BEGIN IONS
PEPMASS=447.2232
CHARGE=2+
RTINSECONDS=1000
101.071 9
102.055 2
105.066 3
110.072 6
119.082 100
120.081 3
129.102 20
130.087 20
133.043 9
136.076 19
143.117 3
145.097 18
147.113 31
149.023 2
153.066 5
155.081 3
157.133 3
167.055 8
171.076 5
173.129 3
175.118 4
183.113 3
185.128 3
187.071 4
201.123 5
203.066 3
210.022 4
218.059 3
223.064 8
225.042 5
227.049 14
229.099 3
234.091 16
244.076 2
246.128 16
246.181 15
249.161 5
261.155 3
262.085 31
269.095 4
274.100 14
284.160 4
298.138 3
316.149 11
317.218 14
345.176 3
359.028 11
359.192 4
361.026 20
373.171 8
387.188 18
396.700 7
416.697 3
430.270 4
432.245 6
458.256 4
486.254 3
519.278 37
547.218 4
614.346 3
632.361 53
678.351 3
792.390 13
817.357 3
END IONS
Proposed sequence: TC(+57.02)LSDAVK
P(correct): 99%
Alternatives: none close
Precursor mass error: -0.6 ppm
Bond coverage: 7 of 7
Cleavage: one end was not made by the enzyme
Ions assigned:
- 147.113: y1
- 246.181: y2
- 317.218: y3
- 432.245: y4
- 519.278: y5
- 632.361: y6
- 792.390: y7
- 396.700: y7²⁺
- 262.085: b2
- 129.102: y1-H2O
- 130.087: y1-NH3
- 614.346: y6-H2O
- 244.076: b2-H2O
- 234.091: a2
- 298.138: int LSD-H2O
- 316.149: int LSD
- 373.171: int SDAV
- 387.188: int LSDA
- 133.043: imm(C(cam))

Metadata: Peptides were generated by digestion with trypsin. Note that the data were acquired on Q Exactive HF with HCD fragmentation.